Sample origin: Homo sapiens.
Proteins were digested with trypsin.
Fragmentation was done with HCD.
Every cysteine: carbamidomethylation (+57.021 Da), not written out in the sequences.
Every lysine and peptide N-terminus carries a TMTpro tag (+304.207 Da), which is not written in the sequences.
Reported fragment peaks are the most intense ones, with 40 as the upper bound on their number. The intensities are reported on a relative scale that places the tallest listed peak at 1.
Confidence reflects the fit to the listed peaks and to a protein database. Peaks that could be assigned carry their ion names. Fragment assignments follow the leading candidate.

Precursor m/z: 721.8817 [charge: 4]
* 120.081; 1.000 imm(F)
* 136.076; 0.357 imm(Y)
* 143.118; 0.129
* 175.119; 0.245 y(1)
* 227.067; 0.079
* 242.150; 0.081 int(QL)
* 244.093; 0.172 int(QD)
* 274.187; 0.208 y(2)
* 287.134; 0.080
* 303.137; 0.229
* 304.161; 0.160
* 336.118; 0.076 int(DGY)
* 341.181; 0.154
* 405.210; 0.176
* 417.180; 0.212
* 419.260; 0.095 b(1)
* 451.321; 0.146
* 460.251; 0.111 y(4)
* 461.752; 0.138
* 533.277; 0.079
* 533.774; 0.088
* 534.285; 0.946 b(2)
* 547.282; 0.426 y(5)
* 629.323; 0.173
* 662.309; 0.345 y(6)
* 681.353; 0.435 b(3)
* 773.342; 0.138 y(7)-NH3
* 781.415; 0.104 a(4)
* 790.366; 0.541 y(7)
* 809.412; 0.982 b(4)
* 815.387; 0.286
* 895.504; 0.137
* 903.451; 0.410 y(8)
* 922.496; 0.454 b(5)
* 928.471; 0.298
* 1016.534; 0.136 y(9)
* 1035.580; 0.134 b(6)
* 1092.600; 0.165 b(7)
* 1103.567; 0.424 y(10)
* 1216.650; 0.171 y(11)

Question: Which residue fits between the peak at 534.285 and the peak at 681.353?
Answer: They sit 147.068 apart, and that matches phenylalanine (F) (residue mass 147.068).

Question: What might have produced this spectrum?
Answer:
1) NDFQLIGIQDGYLSLLQDSGEVR (near certain, 99%)

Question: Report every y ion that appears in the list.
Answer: y1, y2, y4, y5, y6, y7, y8, y9, y10 and y11.